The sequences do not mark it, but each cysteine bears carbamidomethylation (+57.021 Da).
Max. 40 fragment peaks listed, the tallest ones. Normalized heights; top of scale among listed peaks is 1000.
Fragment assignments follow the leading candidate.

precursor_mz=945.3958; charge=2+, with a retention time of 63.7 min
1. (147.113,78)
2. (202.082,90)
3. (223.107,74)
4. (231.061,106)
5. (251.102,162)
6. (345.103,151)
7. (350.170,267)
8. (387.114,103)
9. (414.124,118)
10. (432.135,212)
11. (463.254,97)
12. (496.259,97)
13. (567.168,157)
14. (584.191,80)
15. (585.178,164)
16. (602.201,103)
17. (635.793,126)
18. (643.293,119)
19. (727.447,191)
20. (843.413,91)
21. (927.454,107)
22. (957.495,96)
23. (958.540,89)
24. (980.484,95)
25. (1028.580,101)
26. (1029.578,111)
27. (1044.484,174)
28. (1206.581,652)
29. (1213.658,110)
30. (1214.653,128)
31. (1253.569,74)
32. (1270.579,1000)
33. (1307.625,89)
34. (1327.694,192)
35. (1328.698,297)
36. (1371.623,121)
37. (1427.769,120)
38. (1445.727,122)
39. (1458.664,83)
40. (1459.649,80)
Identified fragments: y1 (147.113), y4 (496.259), y5 (643.293), y7 (843.413), y9 (1044.484), y11 (1270.579), y11 2+ (635.793), y12 (1371.623), y13 (1458.664), b2 (231.061), b3 (345.103), b4 (432.135), y9-CH4SO (980.484), y11-CH4SO (1206.581), y12-CH4SO (1307.625), b4-H2O (414.124), b6-H2O (602.201), int NS (202.082)
Potential peptides:
1. DDNSSTPESNSLM[+15.9949]AFMK (fairly high)
Mods: oxidation on M13; Formula: C76H120N20O32S2; Precursor mass error: -2.6 ppm; Intensity explained: 55%; Bonds covered: 10 of 16; Protein match: Putative lipoprotein (PBR_0668, D8DZR1); Taxon: Segatella baroniae; Order taken from the database: P7-E8, S9-N10, S11-L12, A14-M16

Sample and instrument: Biological source: Segatella baroniae B14. Conditions of this sample: strain: B14; material: cells; medium: M2-B. Protein cleavage by trypsin. Fragment spectra were generated by HCD and measured on Q Exactive HF.